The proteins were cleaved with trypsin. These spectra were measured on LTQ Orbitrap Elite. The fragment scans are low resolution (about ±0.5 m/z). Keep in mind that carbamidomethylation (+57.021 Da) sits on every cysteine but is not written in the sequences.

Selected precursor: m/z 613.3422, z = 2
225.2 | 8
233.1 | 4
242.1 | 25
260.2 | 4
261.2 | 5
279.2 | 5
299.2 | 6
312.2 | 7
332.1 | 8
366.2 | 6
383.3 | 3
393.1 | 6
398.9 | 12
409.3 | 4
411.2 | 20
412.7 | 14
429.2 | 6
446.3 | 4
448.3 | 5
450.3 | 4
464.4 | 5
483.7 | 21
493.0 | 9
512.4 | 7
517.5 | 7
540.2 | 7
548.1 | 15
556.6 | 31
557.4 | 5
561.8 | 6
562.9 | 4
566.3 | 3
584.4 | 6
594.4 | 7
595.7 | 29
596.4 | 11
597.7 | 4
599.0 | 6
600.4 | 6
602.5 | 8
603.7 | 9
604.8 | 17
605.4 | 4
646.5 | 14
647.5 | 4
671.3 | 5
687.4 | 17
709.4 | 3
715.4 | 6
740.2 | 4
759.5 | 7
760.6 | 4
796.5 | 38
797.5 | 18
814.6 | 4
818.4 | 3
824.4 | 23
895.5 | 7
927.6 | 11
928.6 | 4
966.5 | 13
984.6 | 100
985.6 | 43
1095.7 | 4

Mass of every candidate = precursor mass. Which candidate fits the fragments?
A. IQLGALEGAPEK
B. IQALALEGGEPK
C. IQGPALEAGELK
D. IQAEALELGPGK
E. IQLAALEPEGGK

IQGPALEAGELK, choice C.

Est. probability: 0.99
Fragment assignments: 225.2: b2-NH3, 242.1: b2, 260.2: y2, 299.2: b3, 429.2: y4-NH3, 446.3: y4, 450.3: b5-NH3, 464.4: y9²⁺, 493.0: y10²⁺, 517.5: y5, 548.1: y11-H2O²⁺, 556.6: y11²⁺, 646.5: y6, 647.5: y6 13C, 709.4: b7, 759.5: y7, 760.6: y7 13C, 927.6: y9, 928.6: y9 13C, 966.5: b10, 984.6: y10, 985.6: y10 13C, 1095.7: y11-NH3